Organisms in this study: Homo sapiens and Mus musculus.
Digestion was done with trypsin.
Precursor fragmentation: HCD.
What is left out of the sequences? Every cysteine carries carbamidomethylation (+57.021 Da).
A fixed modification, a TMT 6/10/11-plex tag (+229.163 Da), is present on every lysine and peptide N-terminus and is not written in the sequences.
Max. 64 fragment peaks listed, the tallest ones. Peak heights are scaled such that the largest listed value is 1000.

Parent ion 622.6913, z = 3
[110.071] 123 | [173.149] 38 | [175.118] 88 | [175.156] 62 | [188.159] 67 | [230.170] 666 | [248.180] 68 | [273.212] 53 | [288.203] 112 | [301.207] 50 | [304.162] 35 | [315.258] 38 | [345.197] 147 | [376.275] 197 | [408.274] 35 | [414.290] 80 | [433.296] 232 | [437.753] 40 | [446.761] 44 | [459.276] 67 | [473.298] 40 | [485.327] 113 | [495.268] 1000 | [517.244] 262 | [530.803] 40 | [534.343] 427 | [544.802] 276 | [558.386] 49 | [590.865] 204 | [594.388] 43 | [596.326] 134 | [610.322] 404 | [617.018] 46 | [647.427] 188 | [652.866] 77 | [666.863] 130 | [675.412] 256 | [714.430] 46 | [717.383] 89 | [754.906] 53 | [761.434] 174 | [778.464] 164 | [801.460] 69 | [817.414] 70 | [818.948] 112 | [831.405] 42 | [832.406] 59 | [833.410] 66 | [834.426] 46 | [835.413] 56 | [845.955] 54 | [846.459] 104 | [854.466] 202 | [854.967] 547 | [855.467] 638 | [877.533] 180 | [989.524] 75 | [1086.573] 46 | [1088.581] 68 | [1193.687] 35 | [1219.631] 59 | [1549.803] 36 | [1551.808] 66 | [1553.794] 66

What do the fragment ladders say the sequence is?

The precursor m/z of 622.6913 at charge 3+ translates to a neutral mass of 1865.052 Da.

y series, C-terminal residue first, counted from water plus a proton (19.018):
y1 376.275: +357.257 = K(+229.16)
y2 433.296: +57.021 = G
y3 534.343: +101.047 = T
y4 647.427: +113.084 = L/I
y5 778.464: +131.037 = M
y6 877.533: +99.069 = V
Difference between MH+ and the last y ion: 988.53 = an unresolved gap

Take a proton (1.007) as the start and read the b series from the N-terminus:
b1 345.197: +344.190 = D with the terminal +229.16
b3 517.244: +172.047 = perhaps D + G (order unknown)
b5 989.524: +472.280 = perhaps D + K(+229.16) (order unknown)
b7 1219.631: +230.107 = perhaps E + T, or M + V (order unknown)

Together the steps give D{172.047}{472.280}VMLTGK, with each open stretch written as its mass. L is written for L/I.

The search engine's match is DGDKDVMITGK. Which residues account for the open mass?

172.047 = GD (calculated 172.048)
472.280 = K[TMT6plex]D (calculated 472.285)
The whole peptide comes to 1865.054 Da, against 1865.052 measured.

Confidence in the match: 0.99
What each peak is:
- tag ion, 230.17
- b1, 345.20
- y1, 376.28
- y2, 433.30
- b4 2+, 437.75
- b5 2+, 495.27
- b3, 517.24
- y3, 534.34
- b6 2+, 544.80
- b7 2+, 610.32
- prec-NH3 3+, 617.02
- y4, 647.43
- b8 2+, 666.86
- y8 2+, 675.41
- b9 2+, 717.38
- y10 2+, 761.43
- y5, 778.46
- y6, 877.53
- b5, 989.52
- b7, 1219.63